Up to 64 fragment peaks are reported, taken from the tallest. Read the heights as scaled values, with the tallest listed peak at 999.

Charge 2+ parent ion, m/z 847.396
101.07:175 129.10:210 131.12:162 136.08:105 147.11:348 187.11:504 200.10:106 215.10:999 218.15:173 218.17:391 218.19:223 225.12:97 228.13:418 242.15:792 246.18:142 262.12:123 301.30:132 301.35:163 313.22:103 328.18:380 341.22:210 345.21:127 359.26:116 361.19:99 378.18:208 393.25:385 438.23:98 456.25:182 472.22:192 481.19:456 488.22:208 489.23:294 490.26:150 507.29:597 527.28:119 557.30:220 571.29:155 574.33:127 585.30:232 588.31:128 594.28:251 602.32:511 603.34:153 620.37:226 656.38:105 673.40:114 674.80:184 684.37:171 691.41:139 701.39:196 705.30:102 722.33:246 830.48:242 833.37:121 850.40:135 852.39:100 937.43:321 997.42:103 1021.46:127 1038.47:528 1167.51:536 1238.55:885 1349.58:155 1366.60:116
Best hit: DVLQAETSQQLCCQK, probability 99%
Modified residues: none | Share of listed intensity explained: 54% | Bond coverage: 12 of 14 | From protein: Sorting nexin-6 (Snx6, Q6P8X1) | Position in protein: 336-350 | Organism: Mus musculus | Observed mass: 1692.777 Da | Order not fixed by the main ion series: D1-V2, C13-Q14
Explained peaks: 147.11 is y1; 378.18 is y3; 481.19 is y4; 594.28 is y5; 722.33 is y6; 850.40 is y7; 937.43 is y8; 1038.47 is y9; 1167.51 is y10; 1238.55 is y11; 1366.60 is y12; 215.10 is b2; 328.18 is b3; 456.25 is b4; 527.28 is b5; 129.10 is y1-H2O; 705.30 is y6-NH3; 833.37 is y7-NH3; 1021.46 is y9-NH3; 1349.58 is y12-NH3; 674.80 is y12-H2O++; 438.23 is b4-H2O; 187.11 is a2; 200.10 is int(QA); 242.15 is int(LQ); 341.22 is int(VLQ); 101.07 is imm. Q

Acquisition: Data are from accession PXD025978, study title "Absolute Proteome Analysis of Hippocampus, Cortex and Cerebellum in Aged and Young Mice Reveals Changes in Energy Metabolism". Origin (species): Mus musculus. Experimental condition: strain: C57BL/10J; extract: SDS lysate, MED FASP LysC and trypsin digest. Proteins were cut into peptides with trypsin. Setup: Q Exactive HF, HCD.